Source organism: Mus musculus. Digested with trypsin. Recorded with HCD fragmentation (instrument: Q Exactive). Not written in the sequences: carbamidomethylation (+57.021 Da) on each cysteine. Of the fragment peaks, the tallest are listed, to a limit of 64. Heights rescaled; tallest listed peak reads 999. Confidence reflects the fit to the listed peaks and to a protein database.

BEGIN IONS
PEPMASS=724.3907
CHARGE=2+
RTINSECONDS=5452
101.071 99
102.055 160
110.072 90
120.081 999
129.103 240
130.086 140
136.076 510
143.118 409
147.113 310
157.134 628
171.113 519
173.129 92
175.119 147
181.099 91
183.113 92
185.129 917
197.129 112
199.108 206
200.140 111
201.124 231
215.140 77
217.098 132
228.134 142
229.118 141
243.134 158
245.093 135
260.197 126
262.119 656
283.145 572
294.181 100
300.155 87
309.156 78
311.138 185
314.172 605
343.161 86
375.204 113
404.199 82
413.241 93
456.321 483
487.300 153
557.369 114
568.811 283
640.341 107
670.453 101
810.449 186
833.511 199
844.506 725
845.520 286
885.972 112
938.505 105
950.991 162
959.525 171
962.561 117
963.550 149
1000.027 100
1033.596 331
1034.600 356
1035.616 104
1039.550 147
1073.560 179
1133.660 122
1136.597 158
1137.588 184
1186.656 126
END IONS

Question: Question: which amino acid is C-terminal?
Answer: R = arginine.

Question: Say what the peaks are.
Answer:
175.119 y1 +R
487.300 y4 +ALQ
844.506 y7 +PFL
959.525 y8 +D
1186.656 y10 +LN
262.119 b2 +FN
375.204 b3 +L
245.093 b2-NH3
343.161 internal LND
101.071 immonium Q
120.081 immonium F

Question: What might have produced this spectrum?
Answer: FNLNDPFLALQR
How sure: 0.99

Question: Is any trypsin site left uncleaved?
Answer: No missed cleavages.